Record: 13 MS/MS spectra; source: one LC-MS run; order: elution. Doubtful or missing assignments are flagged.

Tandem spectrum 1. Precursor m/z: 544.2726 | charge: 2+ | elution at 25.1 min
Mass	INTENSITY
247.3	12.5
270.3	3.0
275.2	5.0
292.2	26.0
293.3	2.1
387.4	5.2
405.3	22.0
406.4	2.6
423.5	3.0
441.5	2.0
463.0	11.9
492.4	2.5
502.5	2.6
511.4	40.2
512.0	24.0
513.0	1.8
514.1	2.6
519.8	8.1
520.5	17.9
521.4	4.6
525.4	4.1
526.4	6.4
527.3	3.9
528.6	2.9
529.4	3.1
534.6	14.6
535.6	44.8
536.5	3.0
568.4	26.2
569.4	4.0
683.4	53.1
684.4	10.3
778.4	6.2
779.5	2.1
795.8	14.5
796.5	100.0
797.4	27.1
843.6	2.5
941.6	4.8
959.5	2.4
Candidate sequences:
  YKIN(+0.98)GNSYK (0.98)
Modified residues: deamidation on N4; Elemental formula: C49H74N12O16; Monoisotopic mass: 1086.5346 Da; Backbone bonds with an ion: 6 of 8
Ion assignments: y4-H2O^2 at 247.3; b2-NH3 at 275.2; b2 at 292.2; b3-H2O at 387.4; b3 at 405.3; b3 M+1 at 406.4; y8^2 at 463.0; a4 at 492.4; y4 at 511.4; b4 at 520.5; b4 M+1 at 521.4; parent-H2O^2 at 535.6; y5 at 568.4; y5 M+1 at 569.4; y6 at 683.4; y6 M+1 at 684.4; y7 at 796.5; y7 M+1 at 797.4; b8 at 941.6

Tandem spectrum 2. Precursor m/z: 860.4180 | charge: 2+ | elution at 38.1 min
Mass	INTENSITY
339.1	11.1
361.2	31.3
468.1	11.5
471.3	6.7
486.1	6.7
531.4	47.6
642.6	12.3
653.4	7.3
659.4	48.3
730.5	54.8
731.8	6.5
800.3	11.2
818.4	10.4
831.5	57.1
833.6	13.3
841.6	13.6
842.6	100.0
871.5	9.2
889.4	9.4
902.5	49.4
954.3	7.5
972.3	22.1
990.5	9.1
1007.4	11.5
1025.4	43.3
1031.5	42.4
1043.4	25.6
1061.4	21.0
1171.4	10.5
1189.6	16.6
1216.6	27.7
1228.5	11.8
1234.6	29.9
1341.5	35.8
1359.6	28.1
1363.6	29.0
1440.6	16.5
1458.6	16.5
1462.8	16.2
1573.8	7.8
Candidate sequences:
  EQDQQ(+0.98)MGAATKAALEK (0.35)
  EQDQ(+0.98)QMGAATKAALEK (0.35)
  something unlisted (0.30)
Ion assignments for the first candidate: y10-H2O^2 at 471.3; y5 at 531.4; y6 at 659.4; y14^2 at 731.8; b7-H2O at 800.3; b7 at 818.4; y8 at 831.5; b8-H2O at 871.5; b8 at 889.4; y9 at 902.5; b10-H2O at 1043.4; b10 at 1061.4; b11 at 1189.6; y14 at 1462.8

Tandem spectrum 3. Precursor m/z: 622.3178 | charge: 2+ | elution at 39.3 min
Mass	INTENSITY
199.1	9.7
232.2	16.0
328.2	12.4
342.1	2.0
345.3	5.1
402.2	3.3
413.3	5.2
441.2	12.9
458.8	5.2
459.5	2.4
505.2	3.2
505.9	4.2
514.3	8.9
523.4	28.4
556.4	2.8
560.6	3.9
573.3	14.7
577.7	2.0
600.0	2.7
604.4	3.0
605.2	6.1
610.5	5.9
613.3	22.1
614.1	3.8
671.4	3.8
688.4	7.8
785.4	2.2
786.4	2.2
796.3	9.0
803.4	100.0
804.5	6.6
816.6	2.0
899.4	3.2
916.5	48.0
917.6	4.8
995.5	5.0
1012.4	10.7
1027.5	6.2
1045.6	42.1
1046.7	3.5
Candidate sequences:
  VVELN(+0.98)DNNIGR (0.99)
Modified residues: deamidation on N5; Elemental formula: C51H86N16O20; Monoisotopic mass: 1242.6204 Da; Backbone bonds with an ion: 7 of 10; Organism: Bacteroides thetaiotaomicron
Ion assignments: b2 at 199.1; y2 at 232.2; b3 at 328.2; y3 at 345.3; y7^2 at 402.2; a4 at 413.3; b4 or y4-H2O at 441.2; y8^2 at 458.8; y9-H2O^2 at 514.3; y9^2 at 523.4; y5 at 573.3; parent-H2O^2 at 613.3; y6 at 688.4; y7-NH3 at 786.4; y7 at 803.4; y7 M+1 at 804.5; y8 at 916.5; y8 M+1 at 917.6; b9-NH3 at 995.5; b9 at 1012.4; y9-H2O at 1027.5; y9 at 1045.6; y9 M+1 at 1046.7

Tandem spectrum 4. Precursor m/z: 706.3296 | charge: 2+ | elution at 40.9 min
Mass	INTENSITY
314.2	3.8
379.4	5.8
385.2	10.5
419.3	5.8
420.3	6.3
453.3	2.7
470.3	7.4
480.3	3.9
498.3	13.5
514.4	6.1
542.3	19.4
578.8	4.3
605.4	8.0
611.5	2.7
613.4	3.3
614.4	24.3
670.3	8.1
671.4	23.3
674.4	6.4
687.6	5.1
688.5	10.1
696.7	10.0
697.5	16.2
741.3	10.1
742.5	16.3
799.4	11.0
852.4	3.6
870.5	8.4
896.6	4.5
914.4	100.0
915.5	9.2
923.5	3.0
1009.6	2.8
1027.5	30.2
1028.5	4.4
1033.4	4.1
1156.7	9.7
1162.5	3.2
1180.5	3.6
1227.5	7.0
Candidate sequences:
  AIAELN(+0.98)GAEYM(+15.99)GR (0.99)
Modified residues: deamidation on N6 and oxidation on M11; Elemental formula: C59H94N16O22S; Monoisotopic mass: 1410.6449 Da; Backbone bonds with an ion: 10 of 12
Ion assignments: y3 at 379.4; b4 at 385.2; a5 at 470.3; b5-H2O at 480.3; b5 at 498.3; y9^2 at 514.4; y4 at 542.3; y10^2 at 578.8; y11-H2O^2 at 605.4; b6 at 613.4; y11^2 at 614.4; b7 at 670.3; y5 at 671.4; parent-H2O^2 at 697.5; b8 at 741.3; y6 at 742.5; y7 at 799.4; b9-H2O at 852.4; b9 at 870.5; y8-H2O at 896.6; y8 at 914.4; y8 M+1 at 915.5; y9-H2O at 1009.6; y9 at 1027.5; y9 M+1 at 1028.5; b10 at 1033.4; y10 at 1156.7; b11-H2O at 1162.5; b11 at 1180.5; y11 at 1227.5

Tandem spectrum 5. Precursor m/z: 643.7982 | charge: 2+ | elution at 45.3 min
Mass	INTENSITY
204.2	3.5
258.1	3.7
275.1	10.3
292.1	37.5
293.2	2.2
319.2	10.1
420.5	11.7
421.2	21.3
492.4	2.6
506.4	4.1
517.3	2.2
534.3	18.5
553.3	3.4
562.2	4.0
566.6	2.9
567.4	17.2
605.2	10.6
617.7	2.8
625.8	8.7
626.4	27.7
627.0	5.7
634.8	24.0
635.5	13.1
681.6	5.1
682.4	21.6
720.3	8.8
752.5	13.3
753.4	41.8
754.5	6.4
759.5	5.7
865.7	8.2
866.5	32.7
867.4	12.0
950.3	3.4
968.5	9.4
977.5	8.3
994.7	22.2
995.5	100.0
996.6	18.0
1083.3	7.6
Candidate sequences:
  YQEIADFTN(+0.98)GK (0.99)
Modified residues: deamidation on N9; Elemental formula: C57H83N13O21; Monoisotopic mass: 1285.5826 Da; Backbone bonds with an ion: 9 of 10; Organism: Bacteroides thetaiotaomicron
Ion assignments: y2 at 204.2; b2-NH3 at 275.1; b2 at 292.1; y3 at 319.2; y4 at 420.5; b3 at 421.2; a4 at 506.4; b4-NH3 at 517.3; b4 at 534.3; y10-H2O^2 at 553.3; y10^2 at 562.2; y5 at 567.4; b5 at 605.2; parent-H2O^2 at 634.8; y6 at 682.4; b6 at 720.3; y7 at 753.4; y7 M+1 at 754.5; y8 at 866.5; b8-H2O at 950.3; b8 at 968.5; y9-H2O at 977.5; y9 at 995.5; y9 M+1 at 996.6; b9 at 1083.3

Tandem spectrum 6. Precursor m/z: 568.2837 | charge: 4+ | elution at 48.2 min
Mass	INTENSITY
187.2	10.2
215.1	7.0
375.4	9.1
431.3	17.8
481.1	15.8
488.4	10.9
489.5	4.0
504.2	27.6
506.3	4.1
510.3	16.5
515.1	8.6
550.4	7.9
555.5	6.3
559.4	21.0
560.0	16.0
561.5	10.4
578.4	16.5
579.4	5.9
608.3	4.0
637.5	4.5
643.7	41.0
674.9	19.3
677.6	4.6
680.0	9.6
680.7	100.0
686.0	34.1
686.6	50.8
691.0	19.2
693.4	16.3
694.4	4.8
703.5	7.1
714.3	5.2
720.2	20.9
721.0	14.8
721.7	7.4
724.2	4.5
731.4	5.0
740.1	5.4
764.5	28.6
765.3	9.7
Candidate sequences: no reliable match

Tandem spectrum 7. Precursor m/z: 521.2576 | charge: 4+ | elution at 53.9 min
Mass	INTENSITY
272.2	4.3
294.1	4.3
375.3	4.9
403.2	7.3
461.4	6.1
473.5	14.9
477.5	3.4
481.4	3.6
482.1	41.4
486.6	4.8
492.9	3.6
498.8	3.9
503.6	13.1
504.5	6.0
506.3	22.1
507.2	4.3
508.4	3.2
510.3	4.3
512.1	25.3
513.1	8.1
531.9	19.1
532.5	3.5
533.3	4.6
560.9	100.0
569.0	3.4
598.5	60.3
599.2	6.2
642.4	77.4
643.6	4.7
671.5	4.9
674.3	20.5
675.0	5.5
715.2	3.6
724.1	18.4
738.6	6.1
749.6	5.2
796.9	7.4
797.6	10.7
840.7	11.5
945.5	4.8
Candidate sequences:
  ASMISPDFVGHTVAVHN(+0.98)GNK (0.60)
  ASMISPDFVGHTVAVHNGN(+0.98)K (0.10)
  something unlisted (0.30)
Ion assignments for the first candidate: b3-H2O at 272.2; b4 at 403.2; b10^2 at 503.6; y15^3 at 531.9; y16^3 at 560.9; y17^3 at 598.5; y18^3 at 642.4; a7 at 674.3; y15^2 at 796.9; y16^2 at 840.7

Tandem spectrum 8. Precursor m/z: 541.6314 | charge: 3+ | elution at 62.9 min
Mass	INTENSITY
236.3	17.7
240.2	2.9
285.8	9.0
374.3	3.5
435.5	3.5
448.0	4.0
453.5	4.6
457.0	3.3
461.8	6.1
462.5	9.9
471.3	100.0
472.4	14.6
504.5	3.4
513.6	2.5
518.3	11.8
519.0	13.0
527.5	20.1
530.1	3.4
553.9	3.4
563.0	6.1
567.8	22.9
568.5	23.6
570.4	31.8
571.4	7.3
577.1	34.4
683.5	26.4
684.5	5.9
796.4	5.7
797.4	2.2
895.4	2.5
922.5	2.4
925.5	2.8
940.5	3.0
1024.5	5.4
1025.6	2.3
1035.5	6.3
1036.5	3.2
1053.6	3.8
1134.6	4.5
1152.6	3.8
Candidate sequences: no reliable match

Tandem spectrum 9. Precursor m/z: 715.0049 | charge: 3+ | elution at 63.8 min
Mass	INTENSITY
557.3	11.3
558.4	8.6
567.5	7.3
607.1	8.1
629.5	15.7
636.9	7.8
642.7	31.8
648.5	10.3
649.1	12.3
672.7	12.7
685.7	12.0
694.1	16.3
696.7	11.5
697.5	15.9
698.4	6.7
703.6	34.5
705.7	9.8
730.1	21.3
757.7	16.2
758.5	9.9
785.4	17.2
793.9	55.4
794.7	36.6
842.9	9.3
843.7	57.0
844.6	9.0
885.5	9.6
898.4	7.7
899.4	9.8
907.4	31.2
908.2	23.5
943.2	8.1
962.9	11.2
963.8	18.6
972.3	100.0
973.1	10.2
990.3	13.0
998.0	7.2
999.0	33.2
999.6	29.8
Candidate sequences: unassigned

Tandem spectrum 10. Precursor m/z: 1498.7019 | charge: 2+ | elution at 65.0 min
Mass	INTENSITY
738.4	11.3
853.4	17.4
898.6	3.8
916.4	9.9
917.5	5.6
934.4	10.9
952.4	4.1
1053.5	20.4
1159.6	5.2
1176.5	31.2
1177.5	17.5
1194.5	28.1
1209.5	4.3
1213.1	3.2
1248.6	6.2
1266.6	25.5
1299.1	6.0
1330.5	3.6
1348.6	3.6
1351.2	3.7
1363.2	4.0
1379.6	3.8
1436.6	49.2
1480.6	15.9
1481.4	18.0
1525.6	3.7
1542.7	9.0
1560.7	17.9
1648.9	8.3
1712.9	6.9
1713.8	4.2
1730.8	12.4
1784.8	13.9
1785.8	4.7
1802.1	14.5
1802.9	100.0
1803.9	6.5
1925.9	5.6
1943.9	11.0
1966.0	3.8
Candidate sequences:
  ATVQTAFNTPYPGPN(+0.98)GIGGVTVDGNSSDMK (0.99)
Modified residues: deamidation on N15; Elemental formula: C128H198N34O47S; Monoisotopic mass: 2995.3869 Da; Backbone bonds with an ion: 14 of 29; Organism: Bacteroides thetaiotaomicron
Ion assignments: y7 at 738.4; y8 or y18^2 at 853.4; b9-H2O at 916.4; b9 at 934.4; y9 at 952.4; y10 at 1053.5; b11-H2O at 1176.5; b11 at 1194.5; y12 at 1209.5; y24^2 at 1213.1; y13 at 1266.6; y26^2 at 1299.1; b13-H2O at 1330.5; b13 at 1348.6; y27^2 at 1363.2; y14 at 1379.6; y15 at 1436.6; b15-H2O at 1542.7; b15 at 1560.7; y17 at 1648.9; b17-H2O at 1712.9; b17 at 1730.8; y19-H2O at 1784.8; y19 at 1802.9; y19 M+1 at 1803.9; b20-H2O at 1925.9; b20 at 1943.9; y20 at 1966.0

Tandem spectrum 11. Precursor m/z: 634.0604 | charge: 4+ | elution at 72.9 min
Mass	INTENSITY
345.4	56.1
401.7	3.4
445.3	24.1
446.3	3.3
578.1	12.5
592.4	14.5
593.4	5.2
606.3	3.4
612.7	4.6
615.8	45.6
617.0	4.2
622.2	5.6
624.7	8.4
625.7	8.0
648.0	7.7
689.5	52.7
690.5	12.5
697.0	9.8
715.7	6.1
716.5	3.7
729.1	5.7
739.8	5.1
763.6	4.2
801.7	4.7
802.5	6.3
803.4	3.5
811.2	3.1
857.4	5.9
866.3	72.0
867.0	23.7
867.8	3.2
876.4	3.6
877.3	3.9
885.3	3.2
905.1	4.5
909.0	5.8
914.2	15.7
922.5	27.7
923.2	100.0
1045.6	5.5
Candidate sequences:
  IGAGDVTTDQQ(+0.98)HTMFQLPFGAAAR (0.25)
  IGAGDVTTDQ(+0.98)QHTMFQLPFGAAAR (0.25)
  IGAGDVTTDQQHTMFQLPFGAAAR as its M+1 isotope (0.20)
  IGAGDVTTDQQHTMFQ(+0.98)LPFGAAAR (0.15)
  something unlisted (0.15)
Ion assignments for the first candidate: y7^2 at 345.4; y5 at 445.3; y5 M+1 at 446.3; y6 at 592.4; y6 M+1 at 593.4; y7 at 689.5; y7 M+1 at 690.5; b14^2 at 729.1; b16-H2O^2 at 857.4; b16^2 at 866.3; b17-H2O^2 at 914.2; b17^2 at 923.2

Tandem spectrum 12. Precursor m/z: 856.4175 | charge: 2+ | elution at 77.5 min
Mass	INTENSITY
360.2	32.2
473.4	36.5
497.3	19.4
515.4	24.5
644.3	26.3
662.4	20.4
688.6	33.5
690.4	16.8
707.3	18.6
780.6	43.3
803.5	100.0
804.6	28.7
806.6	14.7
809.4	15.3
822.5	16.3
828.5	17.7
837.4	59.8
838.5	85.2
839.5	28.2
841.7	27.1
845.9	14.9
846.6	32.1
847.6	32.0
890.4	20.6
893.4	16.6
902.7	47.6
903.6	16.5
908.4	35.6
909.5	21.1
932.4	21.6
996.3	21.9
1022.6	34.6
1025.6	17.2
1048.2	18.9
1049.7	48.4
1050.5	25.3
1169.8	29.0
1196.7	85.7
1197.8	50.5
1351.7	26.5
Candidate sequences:
  AGDTGIFFVDSQLGQR as its M+1 isotope (0.90)
Modified residues: none; Elemental formula: C75H115N21O25; Monoisotopic mass: 1709.8373 Da; Backbone bonds with an ion: 7 of 15
Ion assignments: y3 at 360.2; y4 at 473.4; b6-H2O at 497.3; b6 at 515.4; b7-H2O at 644.3; b7 at 662.4; y6 at 688.6; y7 at 803.5; y7 M+1 at 804.6; b8 at 809.4; parent-H2O^2 at 846.6; b9-H2O at 890.4; y8 at 902.7; y8 M+1 at 903.6; b9 at 908.4; b9 M+1 at 909.5; y9 at 1049.7; y9 M+1 at 1050.5; y10 at 1196.7; y10 M+1 at 1197.8; b13 at 1351.7

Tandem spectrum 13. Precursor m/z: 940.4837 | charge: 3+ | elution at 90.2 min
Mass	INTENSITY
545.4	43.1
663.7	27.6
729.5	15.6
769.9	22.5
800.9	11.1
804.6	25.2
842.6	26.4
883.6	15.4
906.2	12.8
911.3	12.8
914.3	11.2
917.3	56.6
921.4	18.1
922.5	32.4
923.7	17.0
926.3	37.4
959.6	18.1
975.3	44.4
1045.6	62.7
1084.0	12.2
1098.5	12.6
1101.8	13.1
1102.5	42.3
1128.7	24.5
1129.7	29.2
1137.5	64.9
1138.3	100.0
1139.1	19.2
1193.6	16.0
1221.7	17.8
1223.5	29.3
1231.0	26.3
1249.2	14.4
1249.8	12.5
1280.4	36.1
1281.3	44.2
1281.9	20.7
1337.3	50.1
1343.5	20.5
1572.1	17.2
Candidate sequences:
  IGTYNPNTNPATVDLN(+0.98)FDAALAWVLK (0.20)
  IGTYNPNTNPATVDLNFDAALAWVLK as its M+1 isotope (0.20)
  IGTYN(+0.98)PNTNPATVDLNFDAALAWVLK (0.15)
  IGTYNPN(+0.98)TNPATVDLNFDAALAWVLK (0.15)
  something unlisted (0.30)
Ion assignments for the first candidate: y4 at 545.4; y6 or b14^2 at 729.5; b17^2 at 917.3; b9 at 975.3; b20^2 at 1045.6; b21^2 at 1102.5; b22^2 at 1138.3; y22^2 at 1193.6; b23^2 at 1231.0; b24^2 at 1280.4; b25^2 at 1337.3; b13 at 1343.5

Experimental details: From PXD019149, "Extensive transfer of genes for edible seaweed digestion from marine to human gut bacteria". Origin (species): Bacteroides thetaiotaomicron. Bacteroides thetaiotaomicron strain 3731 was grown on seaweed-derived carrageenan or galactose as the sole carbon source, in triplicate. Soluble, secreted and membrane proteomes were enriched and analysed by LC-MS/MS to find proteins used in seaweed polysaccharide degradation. Proteins were digested with trypsin. Instrument: LTQ Orbitrap Classic, CID. Fragments were measured at unit resolution, so match them within 0.5 m/z.